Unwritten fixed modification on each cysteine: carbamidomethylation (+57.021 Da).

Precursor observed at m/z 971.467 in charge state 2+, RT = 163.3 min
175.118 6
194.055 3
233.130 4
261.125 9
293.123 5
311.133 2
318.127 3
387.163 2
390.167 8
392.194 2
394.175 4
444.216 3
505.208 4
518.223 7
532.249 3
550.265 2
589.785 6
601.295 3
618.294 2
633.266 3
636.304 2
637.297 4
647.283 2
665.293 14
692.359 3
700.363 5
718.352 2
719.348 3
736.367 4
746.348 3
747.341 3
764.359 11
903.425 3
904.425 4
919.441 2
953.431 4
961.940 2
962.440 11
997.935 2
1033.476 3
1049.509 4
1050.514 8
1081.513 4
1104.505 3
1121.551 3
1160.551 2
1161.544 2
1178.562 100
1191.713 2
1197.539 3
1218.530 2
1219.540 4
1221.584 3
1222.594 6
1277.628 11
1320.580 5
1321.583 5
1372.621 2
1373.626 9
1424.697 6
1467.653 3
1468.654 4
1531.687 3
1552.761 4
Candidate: M[+15.9949]LEQFVPPYESTVTER
Probability correct: 0.99
Mods: oxidation on M1
Backbone bonds with an ion: 8 of 15
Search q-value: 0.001
Matched peaks:
y1: 175.118
a2: 233.130
b2: 261.125
int. EST: 318.127
b3: 390.167
b4: 518.223
y9-H2O++: 532.249
y10++: 589.785
b5-CH4SO: 601.295
a5: 637.297
b5-H2O: 647.283
b5: 665.293
y6: 692.359
b6-CH4SO: 700.363
a6: 736.367
b6-H2O: 746.348
b6-NH3: 747.341
b6: 764.359
y9: 1081.513
b9-NH3: 1104.505
y10-H2O: 1160.551
y10-NH3: 1161.544
y10: 1178.562
y11: 1277.628
b11-NH3: 1320.580
b11-NH3 isotope: 1321.583
y12: 1424.697
y13: 1552.761

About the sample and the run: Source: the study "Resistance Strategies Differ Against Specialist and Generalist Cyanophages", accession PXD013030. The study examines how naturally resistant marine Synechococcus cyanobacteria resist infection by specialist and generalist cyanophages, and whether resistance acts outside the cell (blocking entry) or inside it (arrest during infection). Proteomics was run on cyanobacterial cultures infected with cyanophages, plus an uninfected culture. Conditions of this sample: organism: Synechococcus; treatment: cyanophage infection. Proteins were digested with trypsin. Precursors were fragmented using HCD; instrument: Q Exactive.